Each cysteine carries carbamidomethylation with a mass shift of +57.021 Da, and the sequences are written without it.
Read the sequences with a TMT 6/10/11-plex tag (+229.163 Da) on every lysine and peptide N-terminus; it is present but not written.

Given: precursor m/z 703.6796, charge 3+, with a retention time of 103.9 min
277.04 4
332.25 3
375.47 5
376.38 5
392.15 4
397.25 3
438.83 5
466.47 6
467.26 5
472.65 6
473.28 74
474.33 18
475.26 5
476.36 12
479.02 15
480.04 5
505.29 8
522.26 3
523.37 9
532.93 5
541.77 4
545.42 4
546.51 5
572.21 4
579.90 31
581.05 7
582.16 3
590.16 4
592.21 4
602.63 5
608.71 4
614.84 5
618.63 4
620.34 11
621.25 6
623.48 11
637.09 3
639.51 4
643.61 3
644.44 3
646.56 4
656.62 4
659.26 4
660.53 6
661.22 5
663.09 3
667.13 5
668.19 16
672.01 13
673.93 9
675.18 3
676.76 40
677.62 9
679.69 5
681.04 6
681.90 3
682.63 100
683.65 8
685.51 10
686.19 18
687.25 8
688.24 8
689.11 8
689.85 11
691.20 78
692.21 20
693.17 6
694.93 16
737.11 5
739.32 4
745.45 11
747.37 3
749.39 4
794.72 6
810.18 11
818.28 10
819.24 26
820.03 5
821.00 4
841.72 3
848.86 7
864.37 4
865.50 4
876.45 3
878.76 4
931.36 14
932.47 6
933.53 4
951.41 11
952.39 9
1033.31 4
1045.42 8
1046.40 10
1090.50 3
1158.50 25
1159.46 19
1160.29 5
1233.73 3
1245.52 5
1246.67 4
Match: CDPSEINISDEM[+15.9949]PK
Probability: 99%
Modified residues: oxidation on M12
Chemical formula: C82[13C]8H147N19[15N]2O32S2
Intensity explained: 33%
Source protein: Electroneutral sodium bicarbonate exchanger 1 (Slc4a8, Q8JZR6)
Taxon: Mus musculus
Measured neutral mass: 2108.017 Da
Order not fixed by the main ion series: C1-D2, P3-E5, P13-K14
What each peak is: {"473.28": "y2", "579.90": "b8^2", "819.24": "b12^2", "1158.50": "b8", "1159.46": "b8 M+1", "474.33": "y2 M+1", "931.36": "b6", "672.01": "b10-H2O^2", "476.36": "y6^2", "951.41": "y6", "623.48": "b9^2", "620.34": "y3", "745.45": "b11^2 or y11-H2O^2", "818.28": "b5", "523.37": "b7^2", "1045.42": "b7", "505.29": "b2", "932.47": "b6 M+1", "1245.52": "b9", "1246.67": "b9 M+1", "864.37": "y5", "749.39": "y4"}

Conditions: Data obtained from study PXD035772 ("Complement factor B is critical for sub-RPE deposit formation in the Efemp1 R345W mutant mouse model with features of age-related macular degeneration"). The sample analysed here came from Mus musculus. Whole eyes minus lens; reduction, alkylation, ethanol-chloroform precipitation, trypsin digestion, TMT11 labelling, pooled, high-pH reversed-phase fractionation into 12 fractions, SPS-MS3 on Orbitrap Fusion Lumos. Digested with trypsin. MS/MS on Orbitrap Fusion Lumos, fragmentation by CID. Fragment m/z values are accurate only to about 0.5.